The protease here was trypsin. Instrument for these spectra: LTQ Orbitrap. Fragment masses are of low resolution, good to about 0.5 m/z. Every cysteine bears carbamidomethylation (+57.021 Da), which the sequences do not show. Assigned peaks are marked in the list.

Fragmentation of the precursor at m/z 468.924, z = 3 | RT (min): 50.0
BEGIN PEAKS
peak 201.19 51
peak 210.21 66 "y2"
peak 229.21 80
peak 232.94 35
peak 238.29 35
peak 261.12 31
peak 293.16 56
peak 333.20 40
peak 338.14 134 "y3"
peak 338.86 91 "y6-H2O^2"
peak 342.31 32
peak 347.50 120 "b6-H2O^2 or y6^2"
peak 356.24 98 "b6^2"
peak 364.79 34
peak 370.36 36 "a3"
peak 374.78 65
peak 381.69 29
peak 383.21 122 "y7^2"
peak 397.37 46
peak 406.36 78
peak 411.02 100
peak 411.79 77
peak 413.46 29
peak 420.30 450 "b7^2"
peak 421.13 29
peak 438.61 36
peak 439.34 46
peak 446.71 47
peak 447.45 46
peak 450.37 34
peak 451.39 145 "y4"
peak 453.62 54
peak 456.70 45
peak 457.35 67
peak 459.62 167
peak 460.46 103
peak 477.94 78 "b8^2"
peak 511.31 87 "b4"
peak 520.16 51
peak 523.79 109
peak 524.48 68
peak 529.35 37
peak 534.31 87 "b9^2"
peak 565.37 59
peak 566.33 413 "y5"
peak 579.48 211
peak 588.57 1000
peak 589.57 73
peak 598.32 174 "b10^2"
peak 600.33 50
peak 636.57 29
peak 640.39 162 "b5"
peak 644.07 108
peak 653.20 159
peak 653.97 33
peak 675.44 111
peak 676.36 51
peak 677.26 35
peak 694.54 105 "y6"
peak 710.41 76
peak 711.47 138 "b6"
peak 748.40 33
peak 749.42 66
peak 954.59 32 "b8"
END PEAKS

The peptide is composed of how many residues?
It has 12 residues.

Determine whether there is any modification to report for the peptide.
Yes, it has a heavy SILAC label on K12.

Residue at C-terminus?
Lysine (K).

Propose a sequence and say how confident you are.
  IHFIEAQDLQGK[+6.0201]: very strong, 99%

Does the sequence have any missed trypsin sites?
No missed cleavages.

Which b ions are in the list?
b4, b5, b6, b7, b8, b9 and b10.

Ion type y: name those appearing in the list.
y2, y3, y4, y5, y6 and y7.